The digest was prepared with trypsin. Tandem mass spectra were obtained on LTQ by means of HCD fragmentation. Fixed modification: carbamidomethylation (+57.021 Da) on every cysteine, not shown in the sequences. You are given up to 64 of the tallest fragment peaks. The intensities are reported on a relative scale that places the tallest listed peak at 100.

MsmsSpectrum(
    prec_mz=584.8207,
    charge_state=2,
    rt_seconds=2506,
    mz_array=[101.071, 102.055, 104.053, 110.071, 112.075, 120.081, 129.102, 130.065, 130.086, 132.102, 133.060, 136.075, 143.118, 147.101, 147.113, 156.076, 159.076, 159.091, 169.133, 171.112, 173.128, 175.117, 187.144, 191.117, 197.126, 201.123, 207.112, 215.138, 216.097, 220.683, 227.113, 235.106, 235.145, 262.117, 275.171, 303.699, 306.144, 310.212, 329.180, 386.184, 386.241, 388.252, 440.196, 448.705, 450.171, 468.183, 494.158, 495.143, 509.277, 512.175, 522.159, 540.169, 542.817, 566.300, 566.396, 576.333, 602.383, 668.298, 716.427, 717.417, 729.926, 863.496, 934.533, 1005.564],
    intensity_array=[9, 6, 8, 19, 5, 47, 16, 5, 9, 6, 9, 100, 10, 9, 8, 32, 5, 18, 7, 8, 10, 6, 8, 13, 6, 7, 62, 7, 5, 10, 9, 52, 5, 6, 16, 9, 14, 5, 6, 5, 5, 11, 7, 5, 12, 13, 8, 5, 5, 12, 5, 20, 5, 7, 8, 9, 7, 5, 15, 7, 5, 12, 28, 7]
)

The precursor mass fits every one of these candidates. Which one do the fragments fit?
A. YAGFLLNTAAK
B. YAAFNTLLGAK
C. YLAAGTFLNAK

B - YAAFNTLLGAK.

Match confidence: confident, 99%
What each peak is: 136.075 = immonium Y; 207.112 = a2; 235.106 = b2; 120.081 = immonium F; 934.533 = y9; 275.171 = y3; 129.102 = y1-H2O; 716.427 = y7; 306.144 = b3; 863.496 = y8; 388.252 = y4; 143.118 = LG-CO internal; 130.086 = y1-NH3; 171.112 = LG internal; 187.144 = TL-CO internal; 147.113 = y1; 1005.564 = y10; 215.138 = TL internal; 201.123 = y2-NH3; 602.383 = y6; 262.117 = FN internal; 197.126 = TL-H2O internal; 329.180 = NTL internal; 668.298 = b6; 216.097 = NT internal